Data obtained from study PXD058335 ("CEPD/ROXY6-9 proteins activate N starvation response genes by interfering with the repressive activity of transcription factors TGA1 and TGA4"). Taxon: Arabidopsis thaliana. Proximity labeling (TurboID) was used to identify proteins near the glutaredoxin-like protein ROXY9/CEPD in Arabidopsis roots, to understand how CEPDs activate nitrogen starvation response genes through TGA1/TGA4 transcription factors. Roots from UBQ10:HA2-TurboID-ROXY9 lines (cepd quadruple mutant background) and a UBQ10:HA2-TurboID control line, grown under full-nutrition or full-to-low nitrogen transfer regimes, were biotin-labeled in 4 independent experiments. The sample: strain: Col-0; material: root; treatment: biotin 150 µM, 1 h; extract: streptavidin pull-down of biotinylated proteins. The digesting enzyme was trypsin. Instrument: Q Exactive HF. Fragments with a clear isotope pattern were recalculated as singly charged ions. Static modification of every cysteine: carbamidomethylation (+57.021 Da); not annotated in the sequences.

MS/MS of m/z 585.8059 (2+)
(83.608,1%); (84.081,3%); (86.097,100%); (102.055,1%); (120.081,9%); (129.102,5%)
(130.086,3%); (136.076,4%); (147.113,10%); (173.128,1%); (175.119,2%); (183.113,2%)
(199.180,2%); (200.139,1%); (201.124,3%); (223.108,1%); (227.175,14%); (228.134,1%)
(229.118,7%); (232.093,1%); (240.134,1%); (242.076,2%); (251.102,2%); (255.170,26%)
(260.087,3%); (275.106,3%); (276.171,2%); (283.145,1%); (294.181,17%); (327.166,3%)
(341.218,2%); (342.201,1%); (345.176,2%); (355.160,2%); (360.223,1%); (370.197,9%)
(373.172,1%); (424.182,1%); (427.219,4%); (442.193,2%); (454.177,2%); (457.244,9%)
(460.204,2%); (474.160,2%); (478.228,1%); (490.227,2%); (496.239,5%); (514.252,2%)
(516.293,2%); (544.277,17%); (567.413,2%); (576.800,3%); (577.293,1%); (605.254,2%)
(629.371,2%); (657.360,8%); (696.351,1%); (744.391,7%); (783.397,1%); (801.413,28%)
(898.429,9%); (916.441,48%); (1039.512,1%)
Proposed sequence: [Formyl]-LIDGSISYFK (prob. 70%) / another sequence or form (prob. 30%)
Marked peaks: 86.097 imm(L/I); 916.441 y8; 801.413 y7; 255.170 b2; 544.277 y4; 294.181 y2; 227.175 a2; 147.113 y1; 898.429 y8-H2O; 370.197 b3; 120.081 imm(F); 457.244 y3; 657.360 y5; 229.118 int. ID; 744.391 y6; 496.239 b5-H2O; 129.102 y1-H2O; 136.076 imm(Y); 427.219 b4; 130.086 y1-NH3; 84.081 imm(K-NH3); 576.800 p-H2O²⁺; 201.124 int. SI; 260.087 int. DGS; 514.252 b5; 251.102 int. SY; 345.176 int. GSIS; 183.113 int. SI-H2O; 276.171 y2-H2O; 242.076 int. DGS-H2O; 342.201 a3; 373.172 int. IDGS; 783.397 y7-H2O; 577.293 p-NH3²⁺; 696.351 b7-H2O; 223.108 int. SY-CO; 173.128 int. SI-CO